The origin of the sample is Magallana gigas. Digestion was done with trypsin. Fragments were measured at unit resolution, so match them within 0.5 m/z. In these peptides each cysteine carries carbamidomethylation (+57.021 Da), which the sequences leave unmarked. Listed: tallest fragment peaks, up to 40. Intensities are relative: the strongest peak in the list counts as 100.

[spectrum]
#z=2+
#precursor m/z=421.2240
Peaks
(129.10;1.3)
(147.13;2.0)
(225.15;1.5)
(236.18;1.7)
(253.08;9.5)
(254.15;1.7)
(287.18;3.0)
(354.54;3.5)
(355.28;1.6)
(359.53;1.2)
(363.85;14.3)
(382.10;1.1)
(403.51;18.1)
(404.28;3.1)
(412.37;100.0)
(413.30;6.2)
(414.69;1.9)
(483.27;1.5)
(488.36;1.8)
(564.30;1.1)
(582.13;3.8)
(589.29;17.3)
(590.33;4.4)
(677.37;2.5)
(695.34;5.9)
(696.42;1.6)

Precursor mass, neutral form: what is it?
Taking the proton mass 1.00728 off the m/z and then multiplying by 2 gives 840.433 Da.

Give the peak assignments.
y_1 +K 147.13
y_5 589.29
y_6 2+ +H 363.85
b_2 +DH 253.08
b_5 +TEV 582.13
b_6 +I 695.34
b_6-H2O 677.37
precursor-H2O 2+ 412.37
y_5 13C 590.33
b_6 13C 696.42

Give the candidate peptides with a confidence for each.
DHTEVIK - confident, 99%